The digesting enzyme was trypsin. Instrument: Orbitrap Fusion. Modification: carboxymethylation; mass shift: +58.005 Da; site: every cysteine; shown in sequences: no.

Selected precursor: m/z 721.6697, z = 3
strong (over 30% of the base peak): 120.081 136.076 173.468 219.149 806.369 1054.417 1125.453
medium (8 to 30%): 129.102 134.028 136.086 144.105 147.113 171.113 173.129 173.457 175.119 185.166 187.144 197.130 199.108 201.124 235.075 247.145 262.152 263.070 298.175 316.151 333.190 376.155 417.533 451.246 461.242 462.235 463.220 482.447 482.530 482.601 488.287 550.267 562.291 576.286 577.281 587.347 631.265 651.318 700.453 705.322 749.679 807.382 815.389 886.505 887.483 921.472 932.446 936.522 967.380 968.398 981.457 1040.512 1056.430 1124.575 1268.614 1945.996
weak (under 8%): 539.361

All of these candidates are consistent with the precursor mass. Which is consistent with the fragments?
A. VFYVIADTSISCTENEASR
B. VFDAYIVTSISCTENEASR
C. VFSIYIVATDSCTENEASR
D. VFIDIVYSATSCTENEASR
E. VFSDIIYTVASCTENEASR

Answer: E

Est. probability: 99%
Peak labels: 175.12: y1, 262.15: y2, 333.19: y3, 462.24: y4, 705.32: y6, 806.37: y7, 967.38: y8, 1054.42: y9, 1125.45: y10, 247.15: b2, 562.29: b5, 921.47: b8-18, 219.15: a2, 316.15: int. SDI, 463.22: int. FSDI, 120.08: immonium F, 136.08: immonium Y